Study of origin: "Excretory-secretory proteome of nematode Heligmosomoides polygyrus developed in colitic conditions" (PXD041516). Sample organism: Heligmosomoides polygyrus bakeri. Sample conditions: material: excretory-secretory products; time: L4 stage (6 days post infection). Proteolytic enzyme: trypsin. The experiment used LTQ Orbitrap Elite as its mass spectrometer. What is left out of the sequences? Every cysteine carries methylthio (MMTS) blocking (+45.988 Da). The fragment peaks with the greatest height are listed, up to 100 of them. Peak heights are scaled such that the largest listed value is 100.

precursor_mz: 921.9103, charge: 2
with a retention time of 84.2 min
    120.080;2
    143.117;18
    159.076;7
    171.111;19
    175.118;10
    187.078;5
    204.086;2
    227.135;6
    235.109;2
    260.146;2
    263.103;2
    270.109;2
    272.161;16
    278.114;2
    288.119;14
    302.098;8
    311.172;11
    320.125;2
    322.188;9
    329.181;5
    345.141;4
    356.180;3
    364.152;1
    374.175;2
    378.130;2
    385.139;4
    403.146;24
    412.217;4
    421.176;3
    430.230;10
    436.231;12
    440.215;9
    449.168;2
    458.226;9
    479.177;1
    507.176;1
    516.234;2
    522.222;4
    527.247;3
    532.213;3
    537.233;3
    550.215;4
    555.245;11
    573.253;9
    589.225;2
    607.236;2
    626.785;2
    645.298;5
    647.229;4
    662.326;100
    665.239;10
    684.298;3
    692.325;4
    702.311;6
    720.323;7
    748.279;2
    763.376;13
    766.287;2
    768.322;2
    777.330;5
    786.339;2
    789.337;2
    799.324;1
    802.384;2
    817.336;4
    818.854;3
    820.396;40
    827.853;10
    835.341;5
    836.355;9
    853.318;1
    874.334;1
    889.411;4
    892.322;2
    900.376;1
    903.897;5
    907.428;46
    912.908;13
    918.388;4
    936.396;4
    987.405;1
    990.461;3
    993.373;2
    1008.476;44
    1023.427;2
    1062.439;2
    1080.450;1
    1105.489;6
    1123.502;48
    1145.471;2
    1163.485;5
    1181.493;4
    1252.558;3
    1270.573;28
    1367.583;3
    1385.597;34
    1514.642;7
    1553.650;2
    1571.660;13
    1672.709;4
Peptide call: GLTGEDFDTSGTPENFR
Probability: 99%
Elemental formula: C78H115N21O31; Mass error: -0.4 ppm; Bond coverage: 14 of 16; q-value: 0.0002; Protein match: Calponin-homology (CH) domain-containing protein (HPBE_LOCUS354, A0A183F2J2); Order taken from the database: G1-L2, P13-E14
Interpreted peaks: immonium F (120.080); a2 (143.117); int. TG (159.076); b2 (171.111); y1 (175.118); int. DF-28 (235.109); int. DF (263.103); int. TGE-18 (270.109); b3 (272.161); int. TGE (288.119); int. GED (302.098); b4-18 (311.172); y2 (322.188); b4 (329.181); int. FDT (364.152); int. DFD (378.130); int. TGED (403.146); a5 (430.230); y3 (436.231); b5-18 (440.215); int. GEDF (449.168); b5 (458.226); int. DFDT (479.177); int. EDFD (507.176); b6-18 (555.245); b6 (573.253); y11-18^2 (626.785); y5-17 (645.298); y5 (662.326); y12-18^2 (684.298); a7 (692.325); b7-18 (702.311); b7 (720.323); y6 (763.376); y14-18^2 (777.330); y14^2 (786.339); y7-18 (802.384); b8-18 (817.336); y7 (820.396); y15-18^2 (827.853); b8 (835.341); y8-18 (889.411); y8 (907.428); p-18^2 (912.908); b9-18 (918.388); b9 (936.396); y9-18 (990.461); y9 (1008.476); b10 (1023.427); b11-18 (1062.439); b11 (1080.450); y10-18 (1105.489); y10 (1123.502); b12-18 (1163.485); b12 (1181.493); y11-18 (1252.558); y11 (1270.573); y12-18 (1367.583); y12 (1385.597); y13 (1514.642); y14-18 (1553.650); y14 (1571.660); y15 (1672.709)